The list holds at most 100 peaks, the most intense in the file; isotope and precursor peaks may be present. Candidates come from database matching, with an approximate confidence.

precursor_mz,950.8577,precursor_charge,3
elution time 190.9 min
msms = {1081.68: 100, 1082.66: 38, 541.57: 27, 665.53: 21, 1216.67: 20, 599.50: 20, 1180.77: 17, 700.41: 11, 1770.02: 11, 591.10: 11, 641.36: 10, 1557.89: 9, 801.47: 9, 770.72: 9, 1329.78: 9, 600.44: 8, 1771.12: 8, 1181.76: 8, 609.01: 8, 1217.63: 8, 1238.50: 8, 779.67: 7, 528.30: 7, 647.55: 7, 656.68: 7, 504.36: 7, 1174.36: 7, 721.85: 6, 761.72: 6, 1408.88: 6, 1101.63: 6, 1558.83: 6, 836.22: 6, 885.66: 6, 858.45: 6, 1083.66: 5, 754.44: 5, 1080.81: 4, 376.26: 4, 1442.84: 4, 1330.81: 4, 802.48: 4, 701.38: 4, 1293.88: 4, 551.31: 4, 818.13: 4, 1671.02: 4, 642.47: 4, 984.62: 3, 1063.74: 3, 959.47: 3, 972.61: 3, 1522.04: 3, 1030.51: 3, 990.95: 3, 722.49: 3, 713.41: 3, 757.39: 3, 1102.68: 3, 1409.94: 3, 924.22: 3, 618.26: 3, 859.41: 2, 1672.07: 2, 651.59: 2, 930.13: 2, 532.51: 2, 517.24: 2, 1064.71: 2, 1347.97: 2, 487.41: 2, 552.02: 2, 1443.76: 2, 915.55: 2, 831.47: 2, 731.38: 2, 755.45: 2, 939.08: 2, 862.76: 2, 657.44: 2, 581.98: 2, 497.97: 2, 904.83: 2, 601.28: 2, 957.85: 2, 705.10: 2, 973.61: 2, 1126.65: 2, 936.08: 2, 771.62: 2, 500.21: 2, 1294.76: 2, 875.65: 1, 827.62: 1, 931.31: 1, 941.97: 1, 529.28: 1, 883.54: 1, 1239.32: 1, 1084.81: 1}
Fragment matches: y1 376.26, y2 504.36, y3 641.36, y5 883.54, y7 1081.68, y7^2 541.57, y8 1180.77, y8^2 591.10, y9 1293.88, y9^2 647.55, y10 1408.88, y11 1522.04, y11^2 761.72, y12^2 818.13, b4 528.30, b5 599.50, b6 700.41, b7 801.47, b8 858.45, b9 972.61, b10 1101.63, b11 1216.67, b11^2 609.01, b12 1329.78, b12^2 665.53, b13 1442.84, b14 1557.89, b15 1671.02, b16 1770.02, b16^2 885.66, b21^2 1174.36, y2-NH3 487.41, y7-H2O 1063.74, b14-H2O^2 770.72, b4+i 529.28, b5+i 600.44, y3+i 642.47, b6+i 701.38, b7+i 802.48, b8+i 859.41, b9+i 973.61, y7+i 1082.66, b10+i 1102.68, y8+i 1181.76, b11+i 1217.63, y9+i 1294.76, b12+i 1330.81, y10+i 1409.94, b13+i 1443.76, b14+i 1558.83, b15+i 1672.07, b16+i 1771.12
Proposed peptide: [+229.1629]-AGGLATTGNEDILDIVPTEIHQK[+229.1629]
ID confidence: 99%
PTMs: a TMT 6/10/11-plex tag on the N-terminus and a TMT 6/10/11-plex tag on K23
Elemental formula: C119[13C]8H210N30[15N]2O41
Theoretical neutral mass: 2849.5540 Da
Explained intensity: 79%
Protein match: Fructose-1,6-bisphosphatase 1 (Fbp1, P19112)
Location: 292-314
Taxon: Rattus norvegicus
Order not fixed by the main ion series: A1-L4, P17-T18, E19-I20

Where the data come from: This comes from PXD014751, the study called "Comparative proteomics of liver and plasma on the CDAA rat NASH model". Sampled organism(s): Rattus norvegicus. Recorded for this sample: strain: Han Wistar (RjHan:WI); time: 12 weeks on diet; diet: CDAA and CSAA animals mixed in one TMT plex. Enzymatic digestion was performed using trypsin. Spectra were recorded on Orbitrap Fusion Lumos using CID fragmentation. Expect fragment mass errors of up to 0.5 m/z.